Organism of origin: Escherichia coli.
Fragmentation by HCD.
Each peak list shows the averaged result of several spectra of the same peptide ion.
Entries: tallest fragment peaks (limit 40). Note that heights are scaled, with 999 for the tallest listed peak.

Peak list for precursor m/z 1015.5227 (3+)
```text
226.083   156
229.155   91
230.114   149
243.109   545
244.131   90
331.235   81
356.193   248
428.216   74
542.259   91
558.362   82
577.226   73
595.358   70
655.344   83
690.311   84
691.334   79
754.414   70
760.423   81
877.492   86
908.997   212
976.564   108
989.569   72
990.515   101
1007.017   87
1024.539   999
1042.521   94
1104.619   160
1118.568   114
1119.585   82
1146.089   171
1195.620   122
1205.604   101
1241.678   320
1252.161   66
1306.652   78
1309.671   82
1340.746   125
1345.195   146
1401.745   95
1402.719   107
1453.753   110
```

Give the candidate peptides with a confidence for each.
NQIADLVGADPREIVFTSGATESDNLAIK
Conf.: firm

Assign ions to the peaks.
{"1024.54": "y19²⁺", "243.11": "b2", "356.19": "b3", "1146.09": "y22²⁺", "226.08": "b2-NH3", "230.11": "int. GAT", "1345.20": "y26²⁺", "1195.62": "y23²⁺", "1118.57": "y11", "990.52": "y9", "1205.60": "y12", "1401.75": "y27²⁺", "542.26": "b5", "655.34": "b6", "1119.59": "y11 iso1", "1309.67": "y25²⁺", "558.36": "y5", "760.42": "y7", "331.24": "y3", "1306.65": "y13", "428.22": "int. QIAD", "595.36": "int. PREIV", "754.41": "b7", "1252.16": "y24²⁺"}

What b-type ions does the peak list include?
b2, b3, b5, b6 and b7.

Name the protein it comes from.
Cysteine desulfurase IscS (iscS, P0A6B7), residues 56 to 84.